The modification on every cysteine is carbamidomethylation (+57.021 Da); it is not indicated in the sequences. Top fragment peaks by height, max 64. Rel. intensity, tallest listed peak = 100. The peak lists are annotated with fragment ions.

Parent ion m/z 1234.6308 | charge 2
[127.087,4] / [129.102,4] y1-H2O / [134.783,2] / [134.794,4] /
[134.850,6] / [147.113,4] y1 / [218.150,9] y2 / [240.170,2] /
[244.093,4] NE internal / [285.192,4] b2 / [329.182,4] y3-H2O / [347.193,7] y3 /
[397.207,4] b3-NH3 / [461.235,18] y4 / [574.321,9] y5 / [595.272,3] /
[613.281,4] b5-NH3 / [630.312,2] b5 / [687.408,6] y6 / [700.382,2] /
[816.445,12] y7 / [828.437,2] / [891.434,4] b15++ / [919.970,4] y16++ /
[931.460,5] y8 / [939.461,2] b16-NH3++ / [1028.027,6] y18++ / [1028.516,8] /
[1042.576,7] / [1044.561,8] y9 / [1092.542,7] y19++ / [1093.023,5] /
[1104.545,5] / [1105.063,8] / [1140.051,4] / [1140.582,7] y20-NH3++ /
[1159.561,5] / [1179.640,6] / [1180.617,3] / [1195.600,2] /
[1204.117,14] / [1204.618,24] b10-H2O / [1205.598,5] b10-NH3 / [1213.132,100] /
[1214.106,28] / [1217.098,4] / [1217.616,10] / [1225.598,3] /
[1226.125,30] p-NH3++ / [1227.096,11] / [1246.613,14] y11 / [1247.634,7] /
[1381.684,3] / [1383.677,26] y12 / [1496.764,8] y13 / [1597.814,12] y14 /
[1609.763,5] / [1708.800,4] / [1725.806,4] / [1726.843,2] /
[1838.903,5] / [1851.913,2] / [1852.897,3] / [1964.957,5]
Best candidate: K[+43.0058]LESELQTLHSDLDELLNEAK
ID confidence: 0.85
Runners-up: [+43.0058]-KLESELQTLHSDLDELLNEAK (confidence 0.05)
These differ only in where the modification sits.
Molecular formula: C105H174N28O40
Calculated mass: 2467.2442 Da
Mass error: +1.1 ppm
Bond coverage: 16 of 20
Organism: Periplaneta americana
Precursor neutral mass: 2467.247 Da

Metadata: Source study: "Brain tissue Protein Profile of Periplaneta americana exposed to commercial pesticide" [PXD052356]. Species of origin: Periplaneta americana. Sample details: material: brain tissue; treatment: commercial pesticide (Laxman Rekha). Enzyme: trypsin. Acquired on Q Exactive with HCD.